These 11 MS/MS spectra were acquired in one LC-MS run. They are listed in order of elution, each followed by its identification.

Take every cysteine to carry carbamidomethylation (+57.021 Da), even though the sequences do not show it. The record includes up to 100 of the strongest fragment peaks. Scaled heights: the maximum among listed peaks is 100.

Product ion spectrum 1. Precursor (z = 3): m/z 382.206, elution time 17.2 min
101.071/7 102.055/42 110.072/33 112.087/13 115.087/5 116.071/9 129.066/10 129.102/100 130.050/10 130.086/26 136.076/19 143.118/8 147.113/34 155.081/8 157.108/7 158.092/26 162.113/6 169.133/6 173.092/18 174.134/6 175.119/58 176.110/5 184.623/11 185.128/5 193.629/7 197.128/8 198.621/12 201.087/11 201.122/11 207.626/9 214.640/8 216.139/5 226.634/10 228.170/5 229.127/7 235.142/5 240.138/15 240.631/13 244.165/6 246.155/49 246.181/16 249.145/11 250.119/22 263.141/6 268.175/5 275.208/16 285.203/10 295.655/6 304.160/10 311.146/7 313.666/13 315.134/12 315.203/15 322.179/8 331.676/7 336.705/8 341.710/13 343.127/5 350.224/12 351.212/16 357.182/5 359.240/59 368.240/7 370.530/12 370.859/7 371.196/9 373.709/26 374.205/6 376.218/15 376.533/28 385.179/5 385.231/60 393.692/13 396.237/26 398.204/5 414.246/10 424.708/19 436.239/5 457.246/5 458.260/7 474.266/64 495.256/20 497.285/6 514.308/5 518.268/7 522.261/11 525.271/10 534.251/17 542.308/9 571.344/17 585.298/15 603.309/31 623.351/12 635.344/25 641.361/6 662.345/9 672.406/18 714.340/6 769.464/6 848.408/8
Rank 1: RKEQEDLAR, probability 99%
Explained peaks: 101.071 imm Q | 102.055 imm E | 112.087 imm R-NH3 | 157.108 y1-H2O | 158.092 y1-NH3 | 175.119 y1 | 198.621 b3-H2O++ | 207.626 b3++ | 229.127 y2-NH3 | 246.155 y2 | 263.141 b4-NH3++ | 268.175 b2-NH3 | 285.203 b2 | 357.182 y6-H2O++ | 359.240 y3 | 376.533 prec-NH3+++ | 385.179 b6-NH3++ | 393.692 b6++ | 396.237 b3-H2O | 414.246 b3 | 474.266 y4 | 514.308 a4 | 542.308 b4 | 585.298 y5-H2O | 603.309 y5 | 714.340 y6-NH3

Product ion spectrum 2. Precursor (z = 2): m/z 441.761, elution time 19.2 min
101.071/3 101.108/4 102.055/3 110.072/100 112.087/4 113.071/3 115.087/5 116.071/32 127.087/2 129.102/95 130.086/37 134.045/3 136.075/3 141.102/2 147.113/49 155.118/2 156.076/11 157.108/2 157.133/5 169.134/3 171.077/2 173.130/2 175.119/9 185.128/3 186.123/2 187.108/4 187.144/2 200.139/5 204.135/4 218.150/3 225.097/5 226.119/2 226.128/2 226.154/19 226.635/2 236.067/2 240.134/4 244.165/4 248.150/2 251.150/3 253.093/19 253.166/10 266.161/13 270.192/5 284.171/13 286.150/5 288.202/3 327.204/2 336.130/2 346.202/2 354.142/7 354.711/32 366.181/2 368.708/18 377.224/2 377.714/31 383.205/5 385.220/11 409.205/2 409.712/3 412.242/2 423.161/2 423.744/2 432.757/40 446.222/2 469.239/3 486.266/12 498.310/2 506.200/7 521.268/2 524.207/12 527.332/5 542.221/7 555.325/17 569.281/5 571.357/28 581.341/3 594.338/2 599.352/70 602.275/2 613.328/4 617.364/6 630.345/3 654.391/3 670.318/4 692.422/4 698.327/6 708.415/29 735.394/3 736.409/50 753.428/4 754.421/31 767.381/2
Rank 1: LRDTLHK, probability 95%
Explained peaks: 101.108 imm K | 110.072 imm H | 112.087 imm R-NH3 | 129.102 y1-H2O | 130.086 y1-NH3 | 147.113 y1 | 251.150 internal LH | 253.166 b2-NH3 | 266.161 y2-H2O | 270.192 b2 | 284.171 y2 | 368.708 b6++ | 385.220 b3 | 432.757 prec-H2O++ | 469.239 b4-NH3 | 486.266 b4 | 571.357 a5 | 581.341 b5-H2O | 599.352 b5 | 613.328 y5 | 708.415 a6 | 736.409 b6

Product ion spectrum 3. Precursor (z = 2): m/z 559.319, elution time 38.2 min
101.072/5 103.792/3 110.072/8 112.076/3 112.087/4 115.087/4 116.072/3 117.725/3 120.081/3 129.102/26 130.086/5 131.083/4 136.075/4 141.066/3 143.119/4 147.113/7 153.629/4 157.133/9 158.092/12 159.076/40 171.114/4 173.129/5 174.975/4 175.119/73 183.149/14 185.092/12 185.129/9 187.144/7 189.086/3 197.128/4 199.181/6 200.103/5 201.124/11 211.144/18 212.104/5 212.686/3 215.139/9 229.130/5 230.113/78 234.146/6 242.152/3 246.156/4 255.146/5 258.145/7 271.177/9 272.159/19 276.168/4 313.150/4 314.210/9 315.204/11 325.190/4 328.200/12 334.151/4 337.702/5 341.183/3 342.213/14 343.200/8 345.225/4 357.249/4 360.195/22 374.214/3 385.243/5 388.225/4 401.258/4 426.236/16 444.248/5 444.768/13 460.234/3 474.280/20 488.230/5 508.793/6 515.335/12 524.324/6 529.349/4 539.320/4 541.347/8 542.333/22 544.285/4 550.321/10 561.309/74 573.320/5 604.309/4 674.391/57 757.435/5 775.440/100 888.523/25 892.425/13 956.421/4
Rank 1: TGALTLSGGGKR, probability 99%
Explained peaks: 112.087 imm R-NH3 | 131.083 a2 | 141.066 b2-H2O | 157.133 internal AL-CO | 158.092 y1-NH3 | 159.076 b2 | 173.129 internal LS-CO | 175.119 y1 | 185.129 internal AL | 187.144 internal LT-CO | 197.128 internal LT-H2O | 201.124 internal LS | 212.104 b3-H2O | 215.139 internal LT | 230.113 b3 | 242.152 internal GAL | 258.145 internal LSG | 272.159 y6-H2O++ | 315.204 a4 | 325.190 b4-H2O | 337.702 y7++ | 343.200 b4 | 388.225 y8++ | 426.236 b5-H2O | 444.248 b5 | 444.768 y9++ | 474.280 y5 | 508.793 y11++ | 539.320 b6-H2O | 544.285 y6-NH3 | 550.321 prec-H2O++ | 561.309 y6 | 674.391 y7 | 757.435 y8-H2O | 775.440 y8 | 888.523 y9

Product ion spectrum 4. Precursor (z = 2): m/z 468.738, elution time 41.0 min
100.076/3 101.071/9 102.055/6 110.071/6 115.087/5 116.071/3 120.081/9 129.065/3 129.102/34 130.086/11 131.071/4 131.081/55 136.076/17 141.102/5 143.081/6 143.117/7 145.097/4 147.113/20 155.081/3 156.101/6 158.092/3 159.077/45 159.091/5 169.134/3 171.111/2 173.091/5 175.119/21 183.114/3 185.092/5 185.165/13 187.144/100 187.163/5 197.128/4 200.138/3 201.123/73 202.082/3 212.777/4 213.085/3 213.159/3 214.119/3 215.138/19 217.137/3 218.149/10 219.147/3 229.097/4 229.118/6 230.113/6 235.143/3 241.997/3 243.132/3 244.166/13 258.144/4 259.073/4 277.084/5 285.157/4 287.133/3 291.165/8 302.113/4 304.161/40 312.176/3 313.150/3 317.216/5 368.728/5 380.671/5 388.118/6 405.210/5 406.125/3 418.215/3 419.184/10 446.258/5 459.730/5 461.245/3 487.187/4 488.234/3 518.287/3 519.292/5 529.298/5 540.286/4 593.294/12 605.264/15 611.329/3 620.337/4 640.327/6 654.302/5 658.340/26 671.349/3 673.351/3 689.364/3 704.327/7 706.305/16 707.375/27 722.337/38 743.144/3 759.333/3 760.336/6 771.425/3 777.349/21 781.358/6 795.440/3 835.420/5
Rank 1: TLEM[Oxidation]EVAK, probability 99%
Explained peaks: 102.055 imm E | 129.102 y1-H2O | 130.086 y1-NH3 | 147.113 y1 | 187.144 a2 | 197.128 b2-H2O | 200.138 y2-H2O | 201.123 y2-NH3 | 215.138 b2 | 218.149 y2 | 317.216 y3 | 388.118 internal EM[Oxidation]E-H2O | 406.125 internal EM[Oxidation]E | 418.215 y7++ | 446.258 y4 | 459.730 prec-H2O++ | 529.298 y5-CH4SO | 593.294 y5 | 658.340 y6-CH4SO | 704.327 y6-H2O | 722.337 y6 | 771.425 y7-CH4SO | 835.420 y7

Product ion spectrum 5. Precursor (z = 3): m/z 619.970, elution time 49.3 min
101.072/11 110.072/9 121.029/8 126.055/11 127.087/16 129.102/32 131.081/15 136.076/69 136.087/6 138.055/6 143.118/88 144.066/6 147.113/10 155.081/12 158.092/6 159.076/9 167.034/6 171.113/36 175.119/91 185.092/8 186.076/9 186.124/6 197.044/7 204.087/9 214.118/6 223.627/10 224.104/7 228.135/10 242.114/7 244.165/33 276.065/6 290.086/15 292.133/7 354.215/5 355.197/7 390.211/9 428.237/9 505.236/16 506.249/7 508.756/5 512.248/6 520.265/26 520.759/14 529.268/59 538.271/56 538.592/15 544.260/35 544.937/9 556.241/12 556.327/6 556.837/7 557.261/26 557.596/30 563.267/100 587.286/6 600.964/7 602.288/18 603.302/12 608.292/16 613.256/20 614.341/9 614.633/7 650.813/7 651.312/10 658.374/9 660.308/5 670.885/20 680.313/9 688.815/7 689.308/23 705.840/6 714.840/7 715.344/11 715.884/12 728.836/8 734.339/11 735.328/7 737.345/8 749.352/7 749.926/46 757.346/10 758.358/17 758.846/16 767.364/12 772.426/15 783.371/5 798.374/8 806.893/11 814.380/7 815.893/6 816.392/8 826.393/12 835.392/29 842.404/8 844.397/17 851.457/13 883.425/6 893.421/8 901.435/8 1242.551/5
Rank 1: GLGPSQQDPNRFDRDR, probability 90%
Explained peaks: 101.072 imm Q | 143.118 a2 | 158.092 y1-NH3 | 171.113 b2 | 175.119 y1 | 223.627 y3++ | 224.104 internal GPS-H2O | 228.135 b3 | 242.114 internal GPS | 355.197 internal LGPS | 428.237 y3-H2O | 529.268 y8-H2O++ | 538.271 y8++ | 544.260 y13+++ | 556.241 internal PSQQD | 563.267 y14+++ | 600.964 y15+++ | 650.813 y10-H2O++ | 651.312 b7-NH3 | 714.840 y11-H2O++ | 715.344 y11-NH3++ | 758.358 y12-H2O++ | 758.846 y12-NH3++ | 767.364 y12++ | 783.371 b8 | 806.893 y13-H2O++ | 815.893 y13++ | 816.392 y13++ 13C | 835.392 y14-H2O++ | 842.404 b15++ | 844.397 y14++

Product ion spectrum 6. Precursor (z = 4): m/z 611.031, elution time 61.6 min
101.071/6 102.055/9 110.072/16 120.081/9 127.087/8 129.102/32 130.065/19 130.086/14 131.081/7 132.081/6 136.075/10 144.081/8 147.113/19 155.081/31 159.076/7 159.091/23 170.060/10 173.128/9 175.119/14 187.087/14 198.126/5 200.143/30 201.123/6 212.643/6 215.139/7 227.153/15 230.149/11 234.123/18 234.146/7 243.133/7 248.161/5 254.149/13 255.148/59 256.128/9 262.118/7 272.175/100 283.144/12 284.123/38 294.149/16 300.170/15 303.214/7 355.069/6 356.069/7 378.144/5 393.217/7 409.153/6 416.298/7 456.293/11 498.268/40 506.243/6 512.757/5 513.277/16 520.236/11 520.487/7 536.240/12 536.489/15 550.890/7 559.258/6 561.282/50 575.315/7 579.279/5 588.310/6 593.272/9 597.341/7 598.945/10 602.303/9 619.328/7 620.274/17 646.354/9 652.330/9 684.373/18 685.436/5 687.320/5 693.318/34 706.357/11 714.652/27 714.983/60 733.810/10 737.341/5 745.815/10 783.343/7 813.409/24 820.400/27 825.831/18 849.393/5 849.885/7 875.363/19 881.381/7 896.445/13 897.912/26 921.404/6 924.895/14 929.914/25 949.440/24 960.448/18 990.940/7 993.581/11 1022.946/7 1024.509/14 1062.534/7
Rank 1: WLPGEPSHENNRQEDCVVM[Oxidation]K, probability 90%
Explained peaks: 101.071 imm Q | 102.055 imm E | 110.072 imm H | 129.102 y1-H2O | 130.086 y1-NH3 | 147.113 y1 | 159.091 imm W | 230.149 y2-CH4SO | 272.175 a2 | 284.123 internal PGE | 294.149 y2 | 300.170 b2 | 393.217 y3 | 536.240 y18++++ | 536.489 y18++++ 13C | 620.274 y15+++ | 714.652 y18+++ | 714.983 y18+++ 13C | 849.393 y14-CH4SO++ | 881.381 y14++ | 897.912 y15-CH4SO++ | 921.404 y15-NH3++ | 929.914 y15++ | 960.448 y8-CH4SO | 990.940 y17-CH4SO++ | 1022.946 y17++

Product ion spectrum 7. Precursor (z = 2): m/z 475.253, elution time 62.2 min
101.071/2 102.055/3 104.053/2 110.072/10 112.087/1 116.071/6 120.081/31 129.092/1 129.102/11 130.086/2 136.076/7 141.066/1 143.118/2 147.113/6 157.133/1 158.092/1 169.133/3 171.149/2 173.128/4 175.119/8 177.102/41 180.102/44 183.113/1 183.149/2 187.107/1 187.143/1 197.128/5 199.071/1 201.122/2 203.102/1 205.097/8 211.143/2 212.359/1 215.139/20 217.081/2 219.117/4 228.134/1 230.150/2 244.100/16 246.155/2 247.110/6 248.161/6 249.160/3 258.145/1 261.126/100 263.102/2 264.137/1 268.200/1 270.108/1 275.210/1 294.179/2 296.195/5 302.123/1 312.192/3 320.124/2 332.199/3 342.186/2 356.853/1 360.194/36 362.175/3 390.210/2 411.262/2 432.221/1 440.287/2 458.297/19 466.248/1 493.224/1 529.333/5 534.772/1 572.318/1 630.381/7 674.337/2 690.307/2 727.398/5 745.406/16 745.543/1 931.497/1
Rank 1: GFDTAPLTK, probability 99%
Explained peaks: 120.081 imm F | 129.102 y1-H2O | 130.086 y1-NH3 | 147.113 y1 | 177.102 a2 | 205.097 b2 | 230.150 y2-H2O | 248.161 y2 | 294.179 internal PLT-H2O | 312.192 internal PLT | 320.124 b3 | 440.287 y4-H2O | 458.297 y4 | 466.248 prec-H2O++ | 529.333 y5 | 630.381 y6 | 727.398 y7-H2O | 745.406 y7

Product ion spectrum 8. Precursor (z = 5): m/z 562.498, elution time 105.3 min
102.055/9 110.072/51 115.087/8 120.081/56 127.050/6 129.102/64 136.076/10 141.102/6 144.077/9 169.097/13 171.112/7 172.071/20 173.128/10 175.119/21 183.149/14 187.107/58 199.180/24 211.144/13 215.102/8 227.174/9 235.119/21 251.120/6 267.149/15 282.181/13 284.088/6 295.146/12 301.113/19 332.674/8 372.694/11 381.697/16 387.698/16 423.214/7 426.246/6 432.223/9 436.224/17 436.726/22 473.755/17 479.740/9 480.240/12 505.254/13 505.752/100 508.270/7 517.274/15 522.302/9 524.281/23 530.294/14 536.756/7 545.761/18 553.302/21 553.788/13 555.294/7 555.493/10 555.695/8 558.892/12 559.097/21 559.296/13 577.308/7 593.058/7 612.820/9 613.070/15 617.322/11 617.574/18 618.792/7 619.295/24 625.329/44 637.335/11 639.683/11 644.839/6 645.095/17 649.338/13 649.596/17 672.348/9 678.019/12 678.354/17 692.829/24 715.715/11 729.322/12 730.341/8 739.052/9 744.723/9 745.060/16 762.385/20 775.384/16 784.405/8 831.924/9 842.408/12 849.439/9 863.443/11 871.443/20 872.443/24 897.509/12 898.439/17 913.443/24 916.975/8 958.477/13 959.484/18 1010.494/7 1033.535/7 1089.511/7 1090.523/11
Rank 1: DVKPHSLDGLRSDELLGLTHTYSVR, probability 99%
Explained peaks: 102.055 imm E | 110.072 imm H | 136.076 imm Y | 175.119 y1 | 187.107 a2 | 215.102 b2 | 332.674 b6++ | 372.694 y6-H2O++ | 381.697 y6++ | 423.214 y7-H2O++ | 432.223 y7++ | 508.270 y9-H2O++ | 517.274 y9++ | 524.281 y4 | 558.892 prec-H2O^5 | 559.097 prec-NH3^5 | 559.296 b5-H2O | 577.308 b5 | 625.329 y5 | 639.683 y17+++ | 644.839 b12-NH3++ | 678.019 y18+++ | 678.354 y18+++ 13C | 715.715 y19+++ | 744.723 y20+++ | 745.060 y20+++ 13C | 762.385 y6 | 775.384 b14++ | 831.924 b15++ | 863.443 y7 | 916.975 b17++ | 959.484 y8-NH3 | 1033.535 y9

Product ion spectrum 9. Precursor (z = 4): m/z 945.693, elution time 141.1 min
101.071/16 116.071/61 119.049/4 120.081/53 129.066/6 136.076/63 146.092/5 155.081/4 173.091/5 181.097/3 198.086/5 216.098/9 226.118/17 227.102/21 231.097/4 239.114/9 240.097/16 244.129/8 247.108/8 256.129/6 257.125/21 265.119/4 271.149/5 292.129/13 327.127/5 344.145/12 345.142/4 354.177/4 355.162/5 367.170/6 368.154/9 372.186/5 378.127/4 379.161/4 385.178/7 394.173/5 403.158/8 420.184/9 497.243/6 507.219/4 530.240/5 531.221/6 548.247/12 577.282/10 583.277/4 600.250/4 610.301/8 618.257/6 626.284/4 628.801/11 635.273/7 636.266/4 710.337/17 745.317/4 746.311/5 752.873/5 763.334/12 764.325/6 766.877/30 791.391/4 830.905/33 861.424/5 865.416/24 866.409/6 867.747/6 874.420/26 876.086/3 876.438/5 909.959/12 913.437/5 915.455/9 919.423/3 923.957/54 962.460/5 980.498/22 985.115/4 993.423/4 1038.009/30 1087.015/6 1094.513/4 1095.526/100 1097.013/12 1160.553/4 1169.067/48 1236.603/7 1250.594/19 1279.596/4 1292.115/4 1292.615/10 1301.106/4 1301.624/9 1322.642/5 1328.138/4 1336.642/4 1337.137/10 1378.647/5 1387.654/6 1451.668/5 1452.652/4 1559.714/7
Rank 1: NRPEERPTFEYIQSVLDDFYTATESQYQQQP, probability 99%
Explained peaks: 101.071 imm Q | 116.071 y1 | 120.081 imm F | 136.076 imm Y | 155.081 internal TA-H2O | 173.091 internal TA | 198.086 internal QS-H2O | 216.098 internal QS | 226.118 y2-H2O | 227.102 y2-NH3 | 231.097 internal TE | 244.129 y2 | 247.108 internal YT-H2O | 257.125 internal QQ | 265.119 internal YT | 271.149 b2 | 292.129 internal QY | 327.127 internal ESQ-H2O | 344.145 internal LDD | 345.142 internal ESQ | 354.177 y3-H2O | 355.162 y3-NH3 | 372.186 y3 | 378.127 internal DDF | 379.161 internal SQY | 420.184 internal QYQ | 497.243 b4 | 507.219 internal SQYQ | 548.247 internal QYQQ | 583.277 b14+++ | 626.284 b5 | 628.801 b10++ | 710.337 b11++ | 766.877 b12++ | 830.905 b13++ | 861.424 b7-H2O | 865.416 b14-H2O++ | 867.747 b21+++ | 874.420 b14++ | 915.455 b15-NH3++ | 923.957 b15++ | 980.498 b8 | 1038.009 b17++ | 1087.015 b18-NH3++ | 1095.526 b18++ | 1160.553 b19-NH3++ | 1169.067 b19++ | 1250.594 b20++ | 1292.115 b21-H2O++ | 1292.615 b21-NH3++ | 1301.106 b21++ | 1328.138 b22-NH3++ | 1336.642 b22++ | 1337.137 b22++ 13C | 1378.647 b23-NH3++ | 1451.668 b24++

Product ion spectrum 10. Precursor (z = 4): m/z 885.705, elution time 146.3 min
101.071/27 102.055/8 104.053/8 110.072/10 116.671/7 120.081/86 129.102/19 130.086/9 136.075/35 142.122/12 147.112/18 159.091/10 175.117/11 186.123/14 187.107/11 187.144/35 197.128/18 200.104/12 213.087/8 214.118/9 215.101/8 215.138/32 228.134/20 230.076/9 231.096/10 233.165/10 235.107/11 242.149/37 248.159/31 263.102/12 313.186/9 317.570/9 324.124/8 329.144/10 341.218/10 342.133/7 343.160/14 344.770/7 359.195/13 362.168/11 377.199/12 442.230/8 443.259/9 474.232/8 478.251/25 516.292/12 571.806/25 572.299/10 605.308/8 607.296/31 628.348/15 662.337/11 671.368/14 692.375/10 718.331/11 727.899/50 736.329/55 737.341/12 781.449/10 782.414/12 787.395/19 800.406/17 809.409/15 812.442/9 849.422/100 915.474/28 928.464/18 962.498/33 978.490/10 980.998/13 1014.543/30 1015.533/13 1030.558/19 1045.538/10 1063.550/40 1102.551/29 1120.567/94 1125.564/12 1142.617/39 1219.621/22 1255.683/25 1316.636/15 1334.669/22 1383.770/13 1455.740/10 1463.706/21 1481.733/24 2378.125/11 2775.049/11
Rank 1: LTESDKLQVQIQAYLDNVFDVGTLLEETETK, probability 99%
Explained peaks: 101.071 imm Q | 102.055 imm E | 120.081 imm F | 129.102 y1-H2O | 130.086 y1-NH3 | 136.075 imm Y | 147.112 y1 | 186.123 internal NV-CO | 187.107 internal DV-CO | 187.144 a2 | 197.128 b2-H2O | 200.104 internal QA | 213.087 internal TE-H2O | 214.118 internal NV | 215.101 internal DV | 215.138 b2 | 228.134 internal QV | 230.076 internal DN | 231.096 internal TE | 235.107 internal AY | 242.149 internal LQ | 248.159 y2 | 263.102 internal FD | 313.186 internal IQA | 329.144 internal DNV | 341.218 internal LQV | 343.160 internal LDN | 359.195 y3-H2O | 362.168 internal VFD | 377.199 y3 | 442.230 internal LDNV | 478.251 y4 | 571.806 b10++ | 607.296 y5 | 628.348 b11++ | 692.375 b12++ | 718.331 y6-H2O | 727.899 b13++ | 736.329 y6 | 800.406 b14-H2O++ | 849.422 y7 | 915.474 b8 | 962.498 y8 | 1014.543 b9 | 1045.538 y9-H2O | 1063.550 y9 | 1102.551 y10-H2O | 1120.567 y10 | 1125.564 b10-NH3 | 1142.617 b10 | 1219.621 y11 | 1255.683 b11 | 1316.636 y12-H2O | 1334.669 y12 | 1383.770 b12 | 1463.706 y13-H2O | 1481.733 y13

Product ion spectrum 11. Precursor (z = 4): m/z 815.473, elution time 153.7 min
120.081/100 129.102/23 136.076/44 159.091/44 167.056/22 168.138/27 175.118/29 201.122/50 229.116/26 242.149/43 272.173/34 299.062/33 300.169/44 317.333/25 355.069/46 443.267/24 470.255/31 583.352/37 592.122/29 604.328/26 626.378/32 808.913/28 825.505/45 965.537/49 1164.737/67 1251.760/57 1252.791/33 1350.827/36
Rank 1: EVLQLPDVALEAFALWLVSPLLEVQLKPK, probability 90%
Explained peaks: 120.081 imm F | 129.102 y1-H2O | 159.091 imm W | 201.122 a2 | 229.116 b2 | 242.149 internal LQ | 272.173 internal LW-CO | 300.169 internal LW | 470.255 b4 | 583.352 b5 | 626.378 y11++ | 825.505 y14++ | 965.537 b9 | 1164.737 y10 | 1251.760 y11 | 1350.827 y12

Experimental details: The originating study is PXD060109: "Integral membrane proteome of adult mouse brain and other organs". The origin of the sample is Mus musculus. Membrane preparations extracted with 100 mM Na2CO3 pH 11, pellets solubilized in ComplexioLyte91, short SDS-PAGE, in-gel tryptic digestion; nanoLC C18 reversed-phase, LTQ Orbitrap XL (also Q Exactive HF-X), label-free quantification. Sample details: genotype: wild type; material: spleen; extract: integral membrane fraction (carbonate-extracted); time: adult. Digested with trypsin.